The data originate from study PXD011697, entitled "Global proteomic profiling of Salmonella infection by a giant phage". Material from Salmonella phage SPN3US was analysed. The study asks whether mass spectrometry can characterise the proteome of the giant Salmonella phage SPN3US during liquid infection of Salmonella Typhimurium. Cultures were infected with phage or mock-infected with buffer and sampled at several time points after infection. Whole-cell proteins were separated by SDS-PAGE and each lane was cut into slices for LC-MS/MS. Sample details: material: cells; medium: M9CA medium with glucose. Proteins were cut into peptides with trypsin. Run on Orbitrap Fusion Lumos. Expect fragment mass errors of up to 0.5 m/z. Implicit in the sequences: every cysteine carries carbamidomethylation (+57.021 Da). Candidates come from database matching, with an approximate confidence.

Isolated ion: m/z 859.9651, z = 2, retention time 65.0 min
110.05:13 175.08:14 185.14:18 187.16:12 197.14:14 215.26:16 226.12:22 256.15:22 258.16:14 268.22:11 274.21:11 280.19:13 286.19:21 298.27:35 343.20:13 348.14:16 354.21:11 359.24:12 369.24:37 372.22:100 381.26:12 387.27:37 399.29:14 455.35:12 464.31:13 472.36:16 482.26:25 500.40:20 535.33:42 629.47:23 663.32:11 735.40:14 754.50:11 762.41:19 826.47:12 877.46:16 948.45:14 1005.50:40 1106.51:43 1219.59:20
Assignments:
mz,ion
372.22,y(3)+ +PQK
535.33,y(4)+ +Y
663.32,y(5)+ +Q
762.41,y(6)+ +V
877.46,y(7)+ +D
948.45,y(8)+ +A
1005.50,y(9)+ +G
1106.51,y(10)+ +T
1219.59,y(11)+ +L
215.26,b(2)+ +LT
387.27,b(4)+ +TA
500.40,b(5)+ +L
258.16,y(2)-NH3+
354.21,y(3)-H2O+
197.14,b(2)-H2O+
298.27,b(3)-H2O+
369.24,b(4)-H2O+
482.26,b(5)-H2O+
187.16,a(2)+
359.24,a(4)+
472.36,a(5)+
ID: LTTALLTGADVQYPQK (99%)
Modifications: none; Precursor error: -5.5 ppm; Share of listed intensity explained: 66%; Protein match: Putative virion structural protein 10 (SPN3US_0084, G5DEH7); Protein positions: 21-36; Order not fixed by the main ion series: L1-T2, T3-A4, P14-K16